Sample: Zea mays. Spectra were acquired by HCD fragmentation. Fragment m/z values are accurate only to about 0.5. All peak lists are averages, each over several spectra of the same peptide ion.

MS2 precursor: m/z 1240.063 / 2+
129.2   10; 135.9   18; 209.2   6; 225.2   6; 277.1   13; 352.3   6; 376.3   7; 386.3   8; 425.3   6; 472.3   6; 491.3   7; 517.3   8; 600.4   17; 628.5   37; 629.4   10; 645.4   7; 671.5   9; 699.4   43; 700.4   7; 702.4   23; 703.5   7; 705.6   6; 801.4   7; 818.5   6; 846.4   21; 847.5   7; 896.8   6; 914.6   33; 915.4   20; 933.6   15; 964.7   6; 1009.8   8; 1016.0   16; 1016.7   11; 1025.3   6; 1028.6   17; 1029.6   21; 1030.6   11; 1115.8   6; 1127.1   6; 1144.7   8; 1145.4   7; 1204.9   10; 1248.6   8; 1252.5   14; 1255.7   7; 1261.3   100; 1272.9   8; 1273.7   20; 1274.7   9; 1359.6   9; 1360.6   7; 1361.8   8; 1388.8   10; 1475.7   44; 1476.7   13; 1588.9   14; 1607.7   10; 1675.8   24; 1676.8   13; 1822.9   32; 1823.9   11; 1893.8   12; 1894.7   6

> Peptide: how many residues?
24 residues.

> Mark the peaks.
y4+ 386.3 | y5+ 517.3 | y13-H2O++ or y7-NH3+ 628.5 | y7+ 645.4 | y8+ 702.4 | y8+ 13C 703.5 | y9+ 801.4 | y10+ 914.6 | y10+ 13C 915.4 | y20++ 1016.0 | y11+ 1029.6 | y11+ 13C 1030.6 | y12+ 1144.7 | y23++ 1204.9 | y13-H2O+ 1255.7 | y13+ 1273.7 | y13+ 13C 1274.7 | y14+ 1388.8 | y15+ 1475.7 | y15+ 13C 1476.7 | y16+ 1588.9 | y17+ 1675.8 | y17+ 13C 1676.8 | y18+ 1822.9 | y18+ 13C 1823.9 | y19+ 1893.8 | y19+ 13C 1894.7

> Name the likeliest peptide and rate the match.
AYVDHAFSISDEDDLVGGAMGGPR
ID confidence: 0.99
Alternatives: -

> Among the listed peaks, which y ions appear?
y4, y5, y7, y8, y9, y10, y11, y12, y13, y14, y15, y16, y17, y18, y19, y20 and y23.

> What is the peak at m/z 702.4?
m/z 702.4 is identified as y8+, representing the last 8 residues (GGAMGGPR), charge 1+.